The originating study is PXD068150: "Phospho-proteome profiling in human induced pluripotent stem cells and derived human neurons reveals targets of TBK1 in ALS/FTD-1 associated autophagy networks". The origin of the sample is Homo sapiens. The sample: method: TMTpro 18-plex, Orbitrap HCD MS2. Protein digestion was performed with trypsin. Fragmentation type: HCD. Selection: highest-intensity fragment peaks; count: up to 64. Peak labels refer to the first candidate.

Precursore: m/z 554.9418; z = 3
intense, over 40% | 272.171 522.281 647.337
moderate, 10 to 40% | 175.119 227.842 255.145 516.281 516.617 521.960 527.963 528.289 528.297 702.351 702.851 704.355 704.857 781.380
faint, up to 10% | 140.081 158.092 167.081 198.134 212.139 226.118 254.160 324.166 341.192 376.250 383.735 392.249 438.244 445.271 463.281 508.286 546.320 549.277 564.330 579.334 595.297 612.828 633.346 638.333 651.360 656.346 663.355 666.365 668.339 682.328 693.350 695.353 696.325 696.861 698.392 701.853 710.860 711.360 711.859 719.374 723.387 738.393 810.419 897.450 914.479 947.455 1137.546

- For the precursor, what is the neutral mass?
  With 1.00728 as the proton mass, (m/z − 1.00728) × 3 = 1661.804 Da.

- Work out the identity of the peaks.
  175.119 -> y1+ +R; 272.171 -> y2+ +P; 376.250 -> b1+ +[TMTpro]-A; 463.281 -> b2+ +S; 564.330 -> b3+ +T; 651.360 -> b4+ +S; 738.393 -> b5+ +S; 612.828 -> b10++; 696.325 -> b11++ +S[Phospho]; 158.092 -> y1-NH3+; 254.160 -> y2-H2O+; 255.145 -> y2-NH3+; 341.192 -> y3-H3PO4+; 914.479 -> y9-H3PO4+; 595.297 -> y12-H3PO4++; 445.271 -> b2-H2O+; 546.320 -> b3-H2O+; 633.346 -> b4-H2O+; 647.337 -> b11-H3PO4++; 522.281 -> precursor-H3PO4+++

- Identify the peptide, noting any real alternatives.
  [TMTpro]-ASTSSSGSVRS[Phospho]PR, 98%

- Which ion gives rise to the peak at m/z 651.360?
  For m/z 651.360, the assignment is b4+: the first 4 residues (ASTS), charge 1+.

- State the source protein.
  Protein ELFN1 (ELFN1, P0C7U0), residues 638 to 650.

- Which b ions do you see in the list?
  b1, b2, b3, b4, b5, b10 and b11.